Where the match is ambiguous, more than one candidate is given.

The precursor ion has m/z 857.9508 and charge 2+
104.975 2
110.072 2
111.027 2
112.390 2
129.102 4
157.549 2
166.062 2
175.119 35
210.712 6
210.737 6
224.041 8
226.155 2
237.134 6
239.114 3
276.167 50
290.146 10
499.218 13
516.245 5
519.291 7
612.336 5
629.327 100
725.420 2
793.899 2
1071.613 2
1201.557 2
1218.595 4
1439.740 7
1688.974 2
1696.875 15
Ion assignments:
175.119 → y1
226.155 → b2
276.167 → y2
519.291 → y4
612.336 → b6
725.420 → b7
793.899 → y14²⁺
1218.595 → y10
1439.740 → b13
Shortlist:
1. KPSLADIQEVDKDTR (confident)
PTMs: none
Theoretical neutral mass: 1713.8897 Da
Error: -1.6 ppm
Backbone bonds with an ion: 8 of 14
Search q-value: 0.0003
Stretches of unproven order: S3-A5, Q8-D11, K12-D13

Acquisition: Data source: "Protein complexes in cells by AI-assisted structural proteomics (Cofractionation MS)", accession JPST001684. The material is from Bacillus subtilis subsp. subtilis str. 168. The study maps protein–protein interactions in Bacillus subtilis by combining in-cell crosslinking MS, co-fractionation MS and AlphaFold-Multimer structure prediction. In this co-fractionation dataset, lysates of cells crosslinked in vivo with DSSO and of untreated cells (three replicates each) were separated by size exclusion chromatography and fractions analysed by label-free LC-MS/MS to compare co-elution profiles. Protease: trypsin. Instrument for these spectra: Q Exactive.